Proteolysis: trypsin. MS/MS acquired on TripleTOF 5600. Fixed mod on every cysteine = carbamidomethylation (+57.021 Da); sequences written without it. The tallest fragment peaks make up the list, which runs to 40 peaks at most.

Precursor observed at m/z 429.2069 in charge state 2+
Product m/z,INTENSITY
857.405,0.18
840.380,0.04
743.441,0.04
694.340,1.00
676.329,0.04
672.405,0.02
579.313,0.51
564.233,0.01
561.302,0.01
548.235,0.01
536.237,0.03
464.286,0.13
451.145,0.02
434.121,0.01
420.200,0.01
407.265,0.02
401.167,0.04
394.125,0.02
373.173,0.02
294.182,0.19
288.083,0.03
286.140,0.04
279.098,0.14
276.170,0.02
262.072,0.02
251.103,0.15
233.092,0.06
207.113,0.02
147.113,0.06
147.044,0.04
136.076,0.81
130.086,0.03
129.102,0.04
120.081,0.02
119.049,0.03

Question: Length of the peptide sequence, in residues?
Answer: Residues: 7.

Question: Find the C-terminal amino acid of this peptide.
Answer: Lysine (K)

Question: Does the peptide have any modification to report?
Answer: No, there is none to report.

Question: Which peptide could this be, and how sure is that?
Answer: YDDGIFK (confidence 99%)

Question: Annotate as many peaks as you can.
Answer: 147.113 y1; 294.182 y2; 407.265 y3; 464.286 y4; 579.313 y5; 694.340 y6; 279.098 b2; 394.125 b3; 451.145 b4; 564.233 b5; 129.102 y1-18; 130.086 y1-17; 276.170 y2-18; 561.302 y5-18; 676.329 y6-18; 251.103 a2; 536.237 a5; 420.200 precursor-18^2+; 857.405 precursor; 286.140 DGI internal; 288.083 DDG internal; 401.167 DDGI internal; 120.081 imm(F); 136.076 imm(Y)